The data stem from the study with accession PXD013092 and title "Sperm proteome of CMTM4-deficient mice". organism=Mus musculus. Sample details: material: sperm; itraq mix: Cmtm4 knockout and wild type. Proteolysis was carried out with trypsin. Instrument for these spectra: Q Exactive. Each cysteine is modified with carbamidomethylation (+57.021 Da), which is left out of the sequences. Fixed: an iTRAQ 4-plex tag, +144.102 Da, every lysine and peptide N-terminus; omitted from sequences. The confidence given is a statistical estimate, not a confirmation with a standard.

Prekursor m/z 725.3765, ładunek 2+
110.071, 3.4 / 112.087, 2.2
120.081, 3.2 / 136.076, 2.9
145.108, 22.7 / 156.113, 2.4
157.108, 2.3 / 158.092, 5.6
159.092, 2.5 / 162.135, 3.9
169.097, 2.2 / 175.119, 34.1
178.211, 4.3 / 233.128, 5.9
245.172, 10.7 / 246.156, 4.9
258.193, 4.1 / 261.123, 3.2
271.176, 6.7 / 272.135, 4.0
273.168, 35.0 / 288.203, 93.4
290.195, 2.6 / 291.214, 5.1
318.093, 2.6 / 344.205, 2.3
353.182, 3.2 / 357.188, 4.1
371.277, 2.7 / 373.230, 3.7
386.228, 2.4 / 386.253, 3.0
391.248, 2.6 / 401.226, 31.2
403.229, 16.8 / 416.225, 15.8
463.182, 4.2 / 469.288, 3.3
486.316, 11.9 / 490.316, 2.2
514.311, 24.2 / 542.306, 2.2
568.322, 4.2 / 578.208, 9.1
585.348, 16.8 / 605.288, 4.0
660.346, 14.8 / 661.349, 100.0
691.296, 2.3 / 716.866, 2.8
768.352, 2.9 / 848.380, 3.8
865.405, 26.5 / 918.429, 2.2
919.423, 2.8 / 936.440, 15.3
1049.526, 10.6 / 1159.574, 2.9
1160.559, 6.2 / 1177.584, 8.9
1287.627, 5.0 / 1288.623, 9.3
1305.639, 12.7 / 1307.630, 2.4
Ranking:
1. QQLAPYSDDLR | 99%
Molecular formula: C60[13C]3H100N17[15N]O21
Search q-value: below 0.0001
Precursor neutral mass: 1448.738 Da
Identified fragments:
110.071, 3.4 [?] / 112.087, 2.2 [imm. R-NH3]
120.081, 3.2 [?] / 136.076, 2.9 [imm. Y]
145.108, 22.7 [tag ion] / 156.113, 2.4 [?]
157.108, 2.3 [y1-H2O] / 158.092, 5.6 [y1-NH3]
159.092, 2.5 [?] / 162.135, 3.9 [?]
169.097, 2.2 [int. AP] / 175.119, 34.1 [y1]
178.211, 4.3 [?] / 233.128, 5.9 [int. PY-CO]
245.172, 10.7 [a1] / 246.156, 4.9 [?]
258.193, 4.1 [?] / 261.123, 3.2 [int. PY]
271.176, 6.7 [y2-NH3] / 272.135, 4.0 [?]
273.168, 35.0 [b1] / 288.203, 93.4 [y2]
290.195, 2.6 [?] / 291.214, 5.1 [?]
318.093, 2.6 [int. SDD] / 344.205, 2.3 [?]
353.182, 3.2 [?] / 357.188, 4.1 [?]
371.277, 2.7 [?] / 373.230, 3.7 [a2]
386.228, 2.4 [?] / 386.253, 3.0 [?]
391.248, 2.6 [?] / 401.226, 31.2 [b2]
403.229, 16.8 [y3] / 416.225, 15.8 [?]
463.182, 4.2 [int. PYSD] / 469.288, 3.3 [?]
486.316, 11.9 [a3] / 490.316, 2.2 [?]
514.311, 24.2 [b3] / 542.306, 2.2 [?]
568.322, 4.2 [b4-NH3] / 578.208, 9.1 [int. PYSDD]
585.348, 16.8 [b4] / 605.288, 4.0 [y5]
660.346, 14.8 [?] / 661.349, 100.0 [?]
691.296, 2.3 [int. PYSDDL] / 716.866, 2.8 [precursor-NH3^2]
768.352, 2.9 [y6] / 848.380, 3.8 [y7-NH3]
865.405, 26.5 [y7] / 918.429, 2.2 [y8-H2O]
919.423, 2.8 [y8-NH3] / 936.440, 15.3 [y8]
1049.526, 10.6 [y9] / 1159.574, 2.9 [y10-H2O]
1160.559, 6.2 [y10-NH3] / 1177.584, 8.9 [y10]
1287.627, 5.0 [?] / 1288.623, 9.3 [?]
1305.639, 12.7 [?] / 1307.630, 2.4 [?]